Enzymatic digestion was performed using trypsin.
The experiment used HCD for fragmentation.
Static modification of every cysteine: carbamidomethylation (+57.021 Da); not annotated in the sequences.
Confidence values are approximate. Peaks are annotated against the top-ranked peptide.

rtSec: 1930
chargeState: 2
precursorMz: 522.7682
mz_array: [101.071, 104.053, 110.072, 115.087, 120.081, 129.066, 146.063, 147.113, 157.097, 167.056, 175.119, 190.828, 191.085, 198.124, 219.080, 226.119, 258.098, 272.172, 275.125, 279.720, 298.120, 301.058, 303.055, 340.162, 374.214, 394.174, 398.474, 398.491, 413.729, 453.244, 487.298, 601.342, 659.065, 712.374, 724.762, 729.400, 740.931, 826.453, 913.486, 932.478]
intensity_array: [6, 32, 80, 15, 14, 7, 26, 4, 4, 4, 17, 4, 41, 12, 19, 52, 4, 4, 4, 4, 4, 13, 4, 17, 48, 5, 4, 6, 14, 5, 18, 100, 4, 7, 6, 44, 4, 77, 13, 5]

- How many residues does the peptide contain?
  Length: 10 residues.

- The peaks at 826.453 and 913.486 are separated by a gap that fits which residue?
  The residue matching the gap of 87.033 is serine (S), residue mass 87.032.

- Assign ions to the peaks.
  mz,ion
101.071,imm(Q)
104.053,imm(M)
129.066,internal-GA
175.119,y(1)
191.085,a(2)
198.124,internal-PQ-28
219.080,b(2)
226.119,internal-PQ
298.120,b(3)-18
340.162,internal-PQN
374.214,y(4)
413.729,y(8)^2+
453.244,internal-PQNI
487.298,y(5)
601.342,y(6)
712.374,y(7)-17
729.400,y(7)
826.453,y(8)
913.486,y(9)

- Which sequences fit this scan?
  MSPQNIGAAR (confidence 99%)

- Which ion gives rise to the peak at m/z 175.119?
  The ion y(1) gives the peak at m/z 175.119; it corresponds to the last residue (R), charge 1+.

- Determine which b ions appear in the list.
  b2.

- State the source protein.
  AT-rich interactive domain-containing protein 5B (ARID5B, Q14865), residues 1001 to 1010.